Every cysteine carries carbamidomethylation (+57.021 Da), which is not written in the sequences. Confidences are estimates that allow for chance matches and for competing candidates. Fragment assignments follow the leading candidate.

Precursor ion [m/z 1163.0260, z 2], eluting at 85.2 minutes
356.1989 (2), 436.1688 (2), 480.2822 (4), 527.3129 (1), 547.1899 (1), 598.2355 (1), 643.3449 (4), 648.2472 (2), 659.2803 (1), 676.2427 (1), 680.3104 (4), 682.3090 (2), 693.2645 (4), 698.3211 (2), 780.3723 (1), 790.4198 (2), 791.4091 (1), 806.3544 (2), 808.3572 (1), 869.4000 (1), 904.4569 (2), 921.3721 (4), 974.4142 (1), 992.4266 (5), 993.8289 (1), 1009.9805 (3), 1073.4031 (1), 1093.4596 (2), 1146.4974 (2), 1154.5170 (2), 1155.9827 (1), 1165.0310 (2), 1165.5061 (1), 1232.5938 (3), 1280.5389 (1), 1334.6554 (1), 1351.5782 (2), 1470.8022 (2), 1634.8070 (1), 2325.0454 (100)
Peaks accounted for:
m/z 480.2822: y4
m/z 643.3449: y5 +Y
m/z 790.4198: y6 +F
m/z 904.4569: y7 +N
m/z 1232.5938: y11
m/z 436.1688: b3 +FCQ
m/z 693.2645: b6 +GAE
m/z 806.3544: b7 +L
m/z 921.3721: b8 +D
m/z 992.4266: b9 +A
m/z 1093.4596: b10 +T
m/z 547.1899: b5-NH3
m/z 676.2427: b6-NH3
m/z 974.4142: b9-H2O
m/z 1146.4974: b11-H2O
m/z 1154.5170: precursor-NH3++
m/z 2325.0454: precursor
Candidates:
1. FCQGAELDATADAANFYSVFK: 0.99
Modified residues: only the fixed ones
Chemical formula: C104H149N25O34S
Calculated mass: 2324.0419 Da
Precursor mass error: -1.9 ppm
Intensity explained: 79%
Bonds covered: 10 of 20
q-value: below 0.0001
Precursor neutral mass: 2324.037 Da

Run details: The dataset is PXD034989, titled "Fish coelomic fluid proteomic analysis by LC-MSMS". The proteins were cleaved with trypsin. Tandem mass spectra were obtained on timsTOF Pro.